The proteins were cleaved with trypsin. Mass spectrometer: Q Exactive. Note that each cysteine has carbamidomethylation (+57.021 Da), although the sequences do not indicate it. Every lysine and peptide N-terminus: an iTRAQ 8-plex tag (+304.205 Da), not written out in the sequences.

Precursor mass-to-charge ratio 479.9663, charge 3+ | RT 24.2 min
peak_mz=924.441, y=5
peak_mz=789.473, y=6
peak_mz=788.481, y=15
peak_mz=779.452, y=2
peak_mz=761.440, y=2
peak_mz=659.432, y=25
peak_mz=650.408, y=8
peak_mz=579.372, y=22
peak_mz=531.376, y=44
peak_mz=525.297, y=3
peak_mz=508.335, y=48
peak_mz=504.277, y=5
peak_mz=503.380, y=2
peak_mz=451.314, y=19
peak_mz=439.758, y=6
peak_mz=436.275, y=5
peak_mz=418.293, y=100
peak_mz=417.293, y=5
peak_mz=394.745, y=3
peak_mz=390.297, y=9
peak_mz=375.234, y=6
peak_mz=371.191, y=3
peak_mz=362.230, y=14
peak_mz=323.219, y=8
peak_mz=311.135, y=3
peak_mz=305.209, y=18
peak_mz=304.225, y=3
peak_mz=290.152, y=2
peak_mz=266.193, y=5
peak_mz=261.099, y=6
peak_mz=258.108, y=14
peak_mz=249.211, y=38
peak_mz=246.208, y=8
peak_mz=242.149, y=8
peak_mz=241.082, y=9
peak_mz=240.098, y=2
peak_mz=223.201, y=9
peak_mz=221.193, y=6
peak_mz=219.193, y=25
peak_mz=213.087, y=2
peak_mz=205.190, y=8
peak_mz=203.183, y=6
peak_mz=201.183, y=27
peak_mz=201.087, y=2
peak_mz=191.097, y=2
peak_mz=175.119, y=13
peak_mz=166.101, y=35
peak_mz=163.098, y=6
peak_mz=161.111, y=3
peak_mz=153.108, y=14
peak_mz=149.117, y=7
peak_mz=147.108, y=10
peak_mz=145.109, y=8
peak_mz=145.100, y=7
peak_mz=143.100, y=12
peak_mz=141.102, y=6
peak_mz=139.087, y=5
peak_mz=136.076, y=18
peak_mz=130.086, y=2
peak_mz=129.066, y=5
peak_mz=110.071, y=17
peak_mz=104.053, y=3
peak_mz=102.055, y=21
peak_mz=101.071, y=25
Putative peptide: LLQEAQK (low, 50%); or LIQEAQK (low, 50%)
The I/L forms fit the peaks equally well.
Annotated peaks (top candidate):
immonium Q 101.07
immonium E 102.06
cleaved tag 305.21
internal LQE 371.19
a1 390.30
b1 418.29
y1 451.31
a2 503.38
b2 531.38
y2 579.37
y3 650.41
b3 659.43
y4-18 761.44
y4 779.45
b4 788.48